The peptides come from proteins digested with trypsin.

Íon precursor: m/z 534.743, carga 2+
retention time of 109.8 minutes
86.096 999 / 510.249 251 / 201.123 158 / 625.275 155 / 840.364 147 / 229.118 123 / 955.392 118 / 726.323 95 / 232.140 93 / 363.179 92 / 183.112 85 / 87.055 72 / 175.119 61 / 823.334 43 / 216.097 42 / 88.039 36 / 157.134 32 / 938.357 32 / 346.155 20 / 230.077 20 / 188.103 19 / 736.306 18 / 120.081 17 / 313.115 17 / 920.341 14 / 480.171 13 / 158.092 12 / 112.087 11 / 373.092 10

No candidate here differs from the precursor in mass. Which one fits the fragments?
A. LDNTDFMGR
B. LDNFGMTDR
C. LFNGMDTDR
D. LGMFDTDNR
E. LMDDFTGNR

A
For the b and y ions, the match counts are 9 for A, 5 for B, 2 for C, 2 for D and 2 for E.

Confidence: 99%
Explained peaks:
175.119	y1
232.140	y2
363.179	y3
510.249	y4
625.275	y5
726.323	y6
840.364	y7
955.392	y8
229.118	b2
158.092	y1-NH3
346.155	y3-NH3
823.334	y7-NH3
938.357	y8-NH3
201.123	a2
188.103	int(NT-CO)
216.097	int(NT)
230.077	int(DN)
86.096	Imm-L/I
87.055	Imm-N
88.039	Imm-D
112.087	Imm-R-NH3
120.081	Imm-F